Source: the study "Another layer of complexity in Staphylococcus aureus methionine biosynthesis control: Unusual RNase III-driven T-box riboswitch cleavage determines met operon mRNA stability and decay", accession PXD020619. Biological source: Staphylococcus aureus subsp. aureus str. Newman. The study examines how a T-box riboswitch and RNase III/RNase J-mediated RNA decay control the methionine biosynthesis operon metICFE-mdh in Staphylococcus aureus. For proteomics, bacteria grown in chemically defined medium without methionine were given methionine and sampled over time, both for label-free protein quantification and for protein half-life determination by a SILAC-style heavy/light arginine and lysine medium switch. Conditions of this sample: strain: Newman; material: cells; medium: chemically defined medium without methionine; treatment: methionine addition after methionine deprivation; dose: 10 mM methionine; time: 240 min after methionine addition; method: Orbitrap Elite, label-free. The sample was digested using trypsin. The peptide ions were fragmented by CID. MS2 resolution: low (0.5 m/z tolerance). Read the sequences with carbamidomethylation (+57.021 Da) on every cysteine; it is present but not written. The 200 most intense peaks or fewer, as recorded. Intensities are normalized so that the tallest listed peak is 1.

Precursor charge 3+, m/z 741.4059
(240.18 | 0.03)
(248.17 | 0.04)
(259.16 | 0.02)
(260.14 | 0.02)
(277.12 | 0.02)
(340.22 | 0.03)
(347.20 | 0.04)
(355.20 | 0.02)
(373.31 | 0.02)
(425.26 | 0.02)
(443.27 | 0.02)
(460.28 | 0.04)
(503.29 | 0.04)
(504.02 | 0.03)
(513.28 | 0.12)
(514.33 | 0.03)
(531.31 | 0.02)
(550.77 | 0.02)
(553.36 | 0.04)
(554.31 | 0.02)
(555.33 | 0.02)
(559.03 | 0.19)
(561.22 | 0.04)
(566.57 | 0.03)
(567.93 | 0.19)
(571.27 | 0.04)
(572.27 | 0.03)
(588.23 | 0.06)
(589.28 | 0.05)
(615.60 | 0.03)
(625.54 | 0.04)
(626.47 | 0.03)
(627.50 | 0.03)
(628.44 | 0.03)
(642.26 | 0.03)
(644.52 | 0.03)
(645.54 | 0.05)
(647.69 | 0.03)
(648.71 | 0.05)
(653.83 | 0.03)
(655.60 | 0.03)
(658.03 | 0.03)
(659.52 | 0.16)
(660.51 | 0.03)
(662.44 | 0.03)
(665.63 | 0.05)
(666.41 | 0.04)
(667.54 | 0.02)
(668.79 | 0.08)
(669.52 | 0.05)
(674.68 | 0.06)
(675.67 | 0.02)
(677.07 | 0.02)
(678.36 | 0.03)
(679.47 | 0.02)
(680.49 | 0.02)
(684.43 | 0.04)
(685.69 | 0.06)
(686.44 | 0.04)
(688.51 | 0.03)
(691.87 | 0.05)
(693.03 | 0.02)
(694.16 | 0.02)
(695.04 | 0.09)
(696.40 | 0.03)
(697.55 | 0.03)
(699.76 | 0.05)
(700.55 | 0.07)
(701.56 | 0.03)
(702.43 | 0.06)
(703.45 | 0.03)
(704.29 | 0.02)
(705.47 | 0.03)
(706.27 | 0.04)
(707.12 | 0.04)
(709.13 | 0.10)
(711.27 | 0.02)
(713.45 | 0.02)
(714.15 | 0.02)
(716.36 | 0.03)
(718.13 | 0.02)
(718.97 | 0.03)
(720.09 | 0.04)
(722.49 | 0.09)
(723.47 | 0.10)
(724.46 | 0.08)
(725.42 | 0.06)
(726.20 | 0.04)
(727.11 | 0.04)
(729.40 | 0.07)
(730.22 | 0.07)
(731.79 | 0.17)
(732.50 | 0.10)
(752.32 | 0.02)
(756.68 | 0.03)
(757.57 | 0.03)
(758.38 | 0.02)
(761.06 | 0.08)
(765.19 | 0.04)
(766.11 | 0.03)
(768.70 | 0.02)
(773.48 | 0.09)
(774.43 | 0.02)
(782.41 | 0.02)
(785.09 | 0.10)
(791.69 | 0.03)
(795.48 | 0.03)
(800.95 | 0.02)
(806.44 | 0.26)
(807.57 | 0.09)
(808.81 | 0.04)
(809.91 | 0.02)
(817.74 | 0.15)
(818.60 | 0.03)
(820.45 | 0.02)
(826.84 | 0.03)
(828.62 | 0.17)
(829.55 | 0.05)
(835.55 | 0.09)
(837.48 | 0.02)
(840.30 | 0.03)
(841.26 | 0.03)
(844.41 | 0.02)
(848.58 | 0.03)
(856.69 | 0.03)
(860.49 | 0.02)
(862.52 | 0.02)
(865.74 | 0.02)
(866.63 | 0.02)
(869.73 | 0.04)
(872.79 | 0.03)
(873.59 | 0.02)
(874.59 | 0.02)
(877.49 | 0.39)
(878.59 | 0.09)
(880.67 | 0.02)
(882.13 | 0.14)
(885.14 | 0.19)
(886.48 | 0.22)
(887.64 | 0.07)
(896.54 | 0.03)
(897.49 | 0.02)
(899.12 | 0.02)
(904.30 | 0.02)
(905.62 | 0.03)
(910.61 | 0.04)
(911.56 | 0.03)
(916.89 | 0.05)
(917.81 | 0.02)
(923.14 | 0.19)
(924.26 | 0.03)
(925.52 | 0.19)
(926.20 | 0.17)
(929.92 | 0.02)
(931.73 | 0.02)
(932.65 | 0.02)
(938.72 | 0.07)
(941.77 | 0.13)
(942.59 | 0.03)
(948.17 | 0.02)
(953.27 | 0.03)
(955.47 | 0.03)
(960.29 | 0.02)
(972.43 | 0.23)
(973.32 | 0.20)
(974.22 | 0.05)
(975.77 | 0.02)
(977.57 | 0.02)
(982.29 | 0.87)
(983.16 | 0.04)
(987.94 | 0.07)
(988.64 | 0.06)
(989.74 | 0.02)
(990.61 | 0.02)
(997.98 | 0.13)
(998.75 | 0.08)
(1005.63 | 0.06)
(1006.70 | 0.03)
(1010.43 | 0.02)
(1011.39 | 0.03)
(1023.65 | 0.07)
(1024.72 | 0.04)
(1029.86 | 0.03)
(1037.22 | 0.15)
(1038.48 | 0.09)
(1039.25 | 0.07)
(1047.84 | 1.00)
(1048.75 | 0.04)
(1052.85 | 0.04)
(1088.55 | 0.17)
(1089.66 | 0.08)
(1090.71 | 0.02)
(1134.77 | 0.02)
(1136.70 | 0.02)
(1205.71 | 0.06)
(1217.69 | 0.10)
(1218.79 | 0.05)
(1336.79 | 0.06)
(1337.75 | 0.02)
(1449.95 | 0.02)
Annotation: y19++ = 1047.84, y18++ = 982.29, y8 = 877.49, y7 = 806.44, b8 = 886.48, y17++ = 925.52, y10-H2O++ = 559.03, y10++ = 567.93, b10 = 1088.55, y6 = 659.52, y15++ or b15++ = 817.74, y16++ or b16++ = 882.13, b13++ = 709.13, b11 = 1217.69, y7 isotope = 807.57, y8 isotope = 878.59, b19++ or y19-H2O++ = 1038.48, b7 or b14-H2O++ = 773.48, y12++ = 668.79, b10 isotope = 1089.66, b8 isotope = 887.64, y9 = 1005.63, b6 = 702.43, b11 isotope = 1218.79, y3 = 347.20, y2 = 248.17, b6 isotope = 703.45, y9 isotope = 1006.70, y6 isotope = 660.51
Interpretation: KMLSEIAISDEKAFAQLVTK - confident
Modified residues: none; Chemical formula: C99H168N24O31S; Theoretical neutral mass: 2221.2028 Da; Precursor error: -3.1 ppm; Explained intensity: 40%; Backbone bonds with an ion: 12 of 19; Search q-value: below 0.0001; From protein: Large ribosomal subunit protein bL20 (rplT, A6QHL2); Organism: Staphylococcus aureus; Measured neutral mass: 2221.196 Da; Order not shown by the fragments: S4-I6, A7-I8, S9-D10, A15-L17, T19-K20